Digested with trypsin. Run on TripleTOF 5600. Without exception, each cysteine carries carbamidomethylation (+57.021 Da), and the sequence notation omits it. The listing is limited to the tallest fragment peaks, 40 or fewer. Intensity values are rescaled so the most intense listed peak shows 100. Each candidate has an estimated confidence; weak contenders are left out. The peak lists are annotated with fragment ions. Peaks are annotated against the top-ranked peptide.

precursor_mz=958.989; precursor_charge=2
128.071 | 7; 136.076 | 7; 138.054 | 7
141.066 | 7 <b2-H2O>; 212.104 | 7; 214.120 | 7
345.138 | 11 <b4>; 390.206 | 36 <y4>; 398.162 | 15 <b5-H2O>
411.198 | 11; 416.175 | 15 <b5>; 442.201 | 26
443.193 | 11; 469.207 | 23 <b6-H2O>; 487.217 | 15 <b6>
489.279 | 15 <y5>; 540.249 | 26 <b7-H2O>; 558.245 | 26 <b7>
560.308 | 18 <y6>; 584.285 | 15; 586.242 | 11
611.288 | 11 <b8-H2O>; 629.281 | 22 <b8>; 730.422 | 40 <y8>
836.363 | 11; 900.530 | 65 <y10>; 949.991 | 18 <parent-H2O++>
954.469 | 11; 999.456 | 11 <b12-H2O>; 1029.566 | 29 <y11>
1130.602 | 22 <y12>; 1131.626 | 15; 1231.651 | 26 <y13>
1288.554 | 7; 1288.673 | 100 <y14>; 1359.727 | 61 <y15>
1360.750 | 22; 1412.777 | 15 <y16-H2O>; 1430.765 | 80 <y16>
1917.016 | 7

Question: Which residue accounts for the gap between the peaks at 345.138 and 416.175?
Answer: The gap amounts to 71.037; the matching residue is alanine (A) at residue mass 71.037.

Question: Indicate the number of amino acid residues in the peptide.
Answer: Length: 22 residues.

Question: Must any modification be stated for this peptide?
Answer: No modification to report.

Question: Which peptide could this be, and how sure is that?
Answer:
- SAEGAAAAGTTEGLGLAVAGSR 0.99

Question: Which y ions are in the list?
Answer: y4, y5, y6, y8, y10, y11, y12, y13, y14, y15 and y16.